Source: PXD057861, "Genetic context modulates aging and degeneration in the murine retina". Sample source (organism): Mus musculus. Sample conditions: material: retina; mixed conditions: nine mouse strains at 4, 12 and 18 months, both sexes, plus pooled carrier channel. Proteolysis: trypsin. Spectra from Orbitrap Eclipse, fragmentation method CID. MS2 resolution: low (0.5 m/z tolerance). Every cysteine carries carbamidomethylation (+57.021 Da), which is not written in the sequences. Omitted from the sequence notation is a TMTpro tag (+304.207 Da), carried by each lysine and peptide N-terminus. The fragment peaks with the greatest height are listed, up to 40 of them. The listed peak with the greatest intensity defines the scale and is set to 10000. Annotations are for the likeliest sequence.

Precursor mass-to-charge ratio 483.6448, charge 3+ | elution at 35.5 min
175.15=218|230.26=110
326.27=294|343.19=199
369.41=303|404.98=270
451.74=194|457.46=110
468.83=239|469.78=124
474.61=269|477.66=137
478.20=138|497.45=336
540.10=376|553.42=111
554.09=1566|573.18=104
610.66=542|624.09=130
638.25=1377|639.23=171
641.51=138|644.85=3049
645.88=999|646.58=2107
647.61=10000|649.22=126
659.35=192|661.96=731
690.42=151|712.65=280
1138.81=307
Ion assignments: 175.15 = y1+ +R, 641.51 = y6+, 712.65 = y7+ +A, 369.41 = b1++ +K, 404.98 = b2++ +A, 468.83 = b3++ +Q, 497.45 = b4++ +G, 554.09 = b5++ +I, 638.25 = b7++ +PA, 326.27 = y3-NH3+
Possible identities:
#1 KAQGIPAR [firm, 99%]
Elemental formula: C52[13C]14H115N15[15N]4O16
Theoretical neutral mass: 1447.9120 Da
Mass error: +0.4 ppm
Explained intensity: 20%
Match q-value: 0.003
Source protein: Craniofacial development protein 1 (Cfdp1, O88271)
Position in protein: 54-61
Order not fixed by the main ion series: P6-A7